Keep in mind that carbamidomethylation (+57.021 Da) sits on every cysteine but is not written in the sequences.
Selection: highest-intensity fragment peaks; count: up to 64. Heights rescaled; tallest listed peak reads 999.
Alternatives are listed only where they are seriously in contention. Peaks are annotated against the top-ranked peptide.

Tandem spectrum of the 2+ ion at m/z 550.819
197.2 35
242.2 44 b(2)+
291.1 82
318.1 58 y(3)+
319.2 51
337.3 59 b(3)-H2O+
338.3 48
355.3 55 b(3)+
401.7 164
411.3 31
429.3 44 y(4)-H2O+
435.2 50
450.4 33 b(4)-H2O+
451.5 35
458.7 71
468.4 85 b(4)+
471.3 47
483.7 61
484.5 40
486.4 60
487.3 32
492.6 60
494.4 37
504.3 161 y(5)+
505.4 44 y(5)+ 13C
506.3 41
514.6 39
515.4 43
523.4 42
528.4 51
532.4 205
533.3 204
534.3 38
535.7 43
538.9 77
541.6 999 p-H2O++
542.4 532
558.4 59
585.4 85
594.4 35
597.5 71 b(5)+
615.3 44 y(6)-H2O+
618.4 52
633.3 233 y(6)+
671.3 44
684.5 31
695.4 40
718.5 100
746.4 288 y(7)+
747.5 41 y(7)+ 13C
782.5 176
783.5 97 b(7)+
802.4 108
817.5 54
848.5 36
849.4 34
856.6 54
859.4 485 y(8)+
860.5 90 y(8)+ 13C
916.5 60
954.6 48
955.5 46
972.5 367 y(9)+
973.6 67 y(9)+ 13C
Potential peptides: {"KLLIEGENGK": 0.99}
Modifications: none; Chemical formula: C48H85N13O16; Monoisotopic mass: 1099.6237 Da; Intensity explained: 51%; Backbone bonds with an ion: 6 of 9; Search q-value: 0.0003; Protein match: Dihydrolipoyl dehydrogenase (acoL, O34324); Species: Bacillus subtilis; Observed mass: 1099.623 Da; Order not shown by the fragments: G6-E7, N8-K10

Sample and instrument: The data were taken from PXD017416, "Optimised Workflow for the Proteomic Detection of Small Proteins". The specimen is from Bacillus subtilis subsp. subtilis str. 168. Recorded for this sample: strain: 168 trp+; material: cells; extract: trypsin digest; method: LTQ Orbitrap Elite, CID. Enzymatic digestion was performed using trypsin. Spectra were acquired by CID fragmentation. Expect fragment mass errors of up to 0.5 m/z.